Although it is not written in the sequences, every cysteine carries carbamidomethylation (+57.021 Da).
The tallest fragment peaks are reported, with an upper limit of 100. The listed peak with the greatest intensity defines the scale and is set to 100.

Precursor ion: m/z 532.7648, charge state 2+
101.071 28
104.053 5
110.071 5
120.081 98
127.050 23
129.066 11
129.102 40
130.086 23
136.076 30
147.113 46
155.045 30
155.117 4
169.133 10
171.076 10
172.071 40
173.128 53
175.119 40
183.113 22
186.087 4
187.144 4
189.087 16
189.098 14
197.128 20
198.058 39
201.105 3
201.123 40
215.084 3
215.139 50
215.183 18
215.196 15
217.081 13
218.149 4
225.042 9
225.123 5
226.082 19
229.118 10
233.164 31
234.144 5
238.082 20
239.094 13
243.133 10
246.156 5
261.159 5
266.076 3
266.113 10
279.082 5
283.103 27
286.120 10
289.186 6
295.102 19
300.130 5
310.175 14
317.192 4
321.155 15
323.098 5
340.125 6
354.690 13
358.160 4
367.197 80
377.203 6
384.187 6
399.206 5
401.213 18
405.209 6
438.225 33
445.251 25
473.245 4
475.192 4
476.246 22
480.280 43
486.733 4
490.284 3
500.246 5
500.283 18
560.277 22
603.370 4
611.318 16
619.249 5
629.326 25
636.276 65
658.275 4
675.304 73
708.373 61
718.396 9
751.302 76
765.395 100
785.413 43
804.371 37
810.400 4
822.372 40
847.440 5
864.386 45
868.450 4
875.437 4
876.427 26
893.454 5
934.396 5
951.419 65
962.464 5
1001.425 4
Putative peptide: GNQGPMLGYK
Assignment confidence: 99%
Modified residues: none; Chemical formula: C46H73N13O14S; Error: +2.8 ppm; Cleavages seen: 8 of 9; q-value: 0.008; Precursor neutral mass: 1063.515 Da; Residues whose order the peaks leave open: G1-N2
Explained peaks: 765.395: y7, 367.197: y3, 708.373: y6, 147.113: y1, 480.280: y4, 129.102: y1-18, 172.071: b2, 136.076: Imm-Y, 155.045: b2-17, 101.071: Imm-Q, 283.103: b3-17, 876.427: y8-17, 130.086: y1-17, 611.318: y5, 310.175: y2, 354.690: y6^2+, 286.120: internal GPM, 340.125: b4-17, 300.130: b3, 104.053: Imm-M, 399.206: internal GPML, 893.454: y8

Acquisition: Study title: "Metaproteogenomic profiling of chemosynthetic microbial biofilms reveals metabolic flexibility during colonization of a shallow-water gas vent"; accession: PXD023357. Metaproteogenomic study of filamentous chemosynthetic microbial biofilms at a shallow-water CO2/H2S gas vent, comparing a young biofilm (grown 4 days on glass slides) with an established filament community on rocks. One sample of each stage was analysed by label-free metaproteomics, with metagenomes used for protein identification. Recorded for this sample: organism: microbial mat metagenome (Epsilon- and Gammaproteobacteria); material: filamentous microbial biofilm; setting: shallow-water marine gas vent, about 3 m depth; extract: total protein, Laemmli buffer and urea, in-gel trypsin digest; method: label-free nanoLC-MS/MS, C18, Q Exactive HF, data-dependent acquisition. Protease for the digest: trypsin.